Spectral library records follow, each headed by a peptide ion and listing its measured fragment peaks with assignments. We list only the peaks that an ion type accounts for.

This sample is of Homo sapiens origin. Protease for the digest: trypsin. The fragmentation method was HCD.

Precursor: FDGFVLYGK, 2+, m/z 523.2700
120.081 999 imm(F)
129.103 142 y(1)-H2O
130.087 61 y(1)-NH3
136.076 75 imm(Y)
147.113 87 y(1)
186.124 21 y(2)-H2O
204.134 126 y(2)
205.098 25 GF internal
235.108 157 a(2)
245.093 21 b(2)-H2O
263.102 132 b(2)
304.167 97 GFV internal
320.125 97 b(3)
367.196 142 y(3)
417.250 27 GFVL internal
419.192 25 DGFV internal
480.283 96 y(4)
579.351 61 y(5)
783.442 120 y(7)
898.478 62 y(8)
Certainty: 0.90